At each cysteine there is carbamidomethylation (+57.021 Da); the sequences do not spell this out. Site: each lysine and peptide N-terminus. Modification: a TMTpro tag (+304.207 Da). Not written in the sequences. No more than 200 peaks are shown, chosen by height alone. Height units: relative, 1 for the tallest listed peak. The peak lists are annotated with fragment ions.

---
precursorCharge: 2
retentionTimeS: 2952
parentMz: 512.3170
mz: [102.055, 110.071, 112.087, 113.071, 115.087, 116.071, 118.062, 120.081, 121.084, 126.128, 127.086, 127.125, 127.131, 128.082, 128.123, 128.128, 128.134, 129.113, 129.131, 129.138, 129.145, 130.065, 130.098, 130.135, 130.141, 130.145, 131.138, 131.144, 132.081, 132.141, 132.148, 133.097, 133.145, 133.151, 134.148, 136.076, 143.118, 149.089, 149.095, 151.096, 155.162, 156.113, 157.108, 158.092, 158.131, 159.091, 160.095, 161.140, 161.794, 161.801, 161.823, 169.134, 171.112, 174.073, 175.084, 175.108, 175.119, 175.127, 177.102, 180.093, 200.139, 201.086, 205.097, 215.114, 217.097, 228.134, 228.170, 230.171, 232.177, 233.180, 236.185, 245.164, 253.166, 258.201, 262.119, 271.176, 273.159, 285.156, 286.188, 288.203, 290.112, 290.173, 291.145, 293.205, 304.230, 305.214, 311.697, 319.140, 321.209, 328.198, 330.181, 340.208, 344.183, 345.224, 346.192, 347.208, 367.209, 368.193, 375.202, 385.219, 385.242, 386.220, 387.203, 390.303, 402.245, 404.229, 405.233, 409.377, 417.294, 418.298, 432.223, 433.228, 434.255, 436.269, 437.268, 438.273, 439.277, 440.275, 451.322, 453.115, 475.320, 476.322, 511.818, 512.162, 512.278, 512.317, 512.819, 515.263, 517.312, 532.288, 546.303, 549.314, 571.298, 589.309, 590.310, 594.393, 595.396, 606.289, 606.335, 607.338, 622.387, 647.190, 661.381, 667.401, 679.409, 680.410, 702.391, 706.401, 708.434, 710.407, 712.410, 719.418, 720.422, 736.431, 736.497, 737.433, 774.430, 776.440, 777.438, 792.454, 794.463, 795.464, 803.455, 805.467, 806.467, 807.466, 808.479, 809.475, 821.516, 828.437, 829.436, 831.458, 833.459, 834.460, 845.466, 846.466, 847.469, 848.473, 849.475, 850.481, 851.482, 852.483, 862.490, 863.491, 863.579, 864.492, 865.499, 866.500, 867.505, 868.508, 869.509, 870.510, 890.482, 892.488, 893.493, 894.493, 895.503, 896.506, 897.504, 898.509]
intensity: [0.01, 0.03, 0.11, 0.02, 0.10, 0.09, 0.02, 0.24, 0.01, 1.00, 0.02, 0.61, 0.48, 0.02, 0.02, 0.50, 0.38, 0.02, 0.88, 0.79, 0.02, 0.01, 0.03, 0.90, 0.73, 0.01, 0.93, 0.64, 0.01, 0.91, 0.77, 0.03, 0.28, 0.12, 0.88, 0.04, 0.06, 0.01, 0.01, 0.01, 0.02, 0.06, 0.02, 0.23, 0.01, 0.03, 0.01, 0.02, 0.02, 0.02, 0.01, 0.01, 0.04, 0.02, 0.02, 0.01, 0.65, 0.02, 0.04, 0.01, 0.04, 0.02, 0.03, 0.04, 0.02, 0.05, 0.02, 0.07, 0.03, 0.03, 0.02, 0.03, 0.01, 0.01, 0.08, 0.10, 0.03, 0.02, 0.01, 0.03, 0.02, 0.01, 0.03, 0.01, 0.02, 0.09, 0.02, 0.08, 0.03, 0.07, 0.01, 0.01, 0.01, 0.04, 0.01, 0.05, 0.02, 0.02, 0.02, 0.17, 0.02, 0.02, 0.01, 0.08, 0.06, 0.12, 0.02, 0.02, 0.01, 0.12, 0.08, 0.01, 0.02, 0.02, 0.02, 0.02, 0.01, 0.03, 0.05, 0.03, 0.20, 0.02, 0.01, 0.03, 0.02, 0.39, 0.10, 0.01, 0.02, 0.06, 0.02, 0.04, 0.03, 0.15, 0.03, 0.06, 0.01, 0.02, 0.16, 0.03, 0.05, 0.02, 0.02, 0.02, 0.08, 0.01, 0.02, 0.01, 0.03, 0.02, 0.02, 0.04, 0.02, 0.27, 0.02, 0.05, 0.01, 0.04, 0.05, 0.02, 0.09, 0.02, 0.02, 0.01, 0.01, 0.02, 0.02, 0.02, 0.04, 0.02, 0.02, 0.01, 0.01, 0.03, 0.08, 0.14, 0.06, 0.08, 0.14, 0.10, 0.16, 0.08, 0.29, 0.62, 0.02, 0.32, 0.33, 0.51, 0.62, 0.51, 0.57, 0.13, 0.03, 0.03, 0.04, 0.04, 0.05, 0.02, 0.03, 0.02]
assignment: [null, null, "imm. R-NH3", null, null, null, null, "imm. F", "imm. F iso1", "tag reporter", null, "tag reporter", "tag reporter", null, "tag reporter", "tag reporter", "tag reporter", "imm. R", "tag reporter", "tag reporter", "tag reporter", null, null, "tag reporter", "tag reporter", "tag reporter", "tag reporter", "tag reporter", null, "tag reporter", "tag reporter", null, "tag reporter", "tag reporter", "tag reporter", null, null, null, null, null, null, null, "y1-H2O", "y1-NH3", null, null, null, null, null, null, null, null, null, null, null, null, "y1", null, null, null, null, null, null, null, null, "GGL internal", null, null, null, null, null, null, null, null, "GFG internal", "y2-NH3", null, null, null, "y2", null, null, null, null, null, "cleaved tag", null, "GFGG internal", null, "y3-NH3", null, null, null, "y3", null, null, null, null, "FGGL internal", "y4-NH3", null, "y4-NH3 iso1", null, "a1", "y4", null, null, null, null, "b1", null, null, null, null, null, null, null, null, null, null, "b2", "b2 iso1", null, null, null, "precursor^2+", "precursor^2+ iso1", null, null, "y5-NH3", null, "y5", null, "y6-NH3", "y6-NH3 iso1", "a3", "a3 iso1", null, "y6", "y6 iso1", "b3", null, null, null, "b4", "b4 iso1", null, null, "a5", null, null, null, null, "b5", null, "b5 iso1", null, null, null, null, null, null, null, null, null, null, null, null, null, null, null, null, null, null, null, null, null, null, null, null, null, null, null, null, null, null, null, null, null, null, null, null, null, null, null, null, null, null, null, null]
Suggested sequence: LGFGGLR 0.99
Modified residues: only the fixed ones
Formula: C41[13C]7H79N11[15N]2O11
Calculated monoisotopic mass: 1022.6198 Da
Error: -0.3 ppm
Share of listed intensity explained: 65%
Precursor neutral mass: 1022.619 Da
Order not fixed by the main ion series: none

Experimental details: Taxon: Homo sapiens. Sample details: strain: PC3; fraction: 18. Proteins were digested with trypsin. Recorded with HCD fragmentation (instrument: Q Exactive).